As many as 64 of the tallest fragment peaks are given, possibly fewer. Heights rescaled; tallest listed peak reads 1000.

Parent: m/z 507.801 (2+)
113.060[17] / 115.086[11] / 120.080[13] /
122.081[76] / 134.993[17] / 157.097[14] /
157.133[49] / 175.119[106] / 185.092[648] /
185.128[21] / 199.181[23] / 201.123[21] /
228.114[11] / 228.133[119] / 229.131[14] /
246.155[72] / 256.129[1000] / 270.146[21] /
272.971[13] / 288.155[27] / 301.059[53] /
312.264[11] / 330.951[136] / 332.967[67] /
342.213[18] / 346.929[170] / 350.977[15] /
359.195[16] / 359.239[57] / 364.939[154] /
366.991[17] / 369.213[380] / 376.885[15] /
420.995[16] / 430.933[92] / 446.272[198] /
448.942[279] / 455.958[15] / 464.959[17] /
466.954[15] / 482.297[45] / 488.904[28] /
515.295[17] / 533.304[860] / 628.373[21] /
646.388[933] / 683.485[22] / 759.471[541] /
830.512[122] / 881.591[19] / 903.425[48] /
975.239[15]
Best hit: [Acetyl]-AAALLSSLAR, probability 0.99
Formula: C44H79N13O14 | Monoisotopic mass: 1013.5869 Da | Matched intensity: 79% | Source protein: Multiple inositol polyphosphate phosphatase 1 (MINPP1, Q9UNW1) | Position in protein: 20-29 | Species: Homo sapiens | Observed mass: 1013.587 Da | Stretches of unproven order: A1-A2
Fragment assignments: a2 157.097; int(AL-28) 157.133; y1 175.119; b2 185.092; int(AL) 185.128; int(LS) 201.123; a3 228.133; y2-17 229.131; y2 246.155; b3 256.129; int(LSS-18) 270.146; int(LSS) 288.155; y3-17 342.213; int(SSLA) 359.195; y3 359.239; b4 369.213; y4 446.272; b5 482.297; y5-18 515.295; y5 533.304; y6-18 628.373; y6 646.388; y7 759.471; y8 830.512

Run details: Organism: Homo sapiens. Method used for fragmentation: HCD.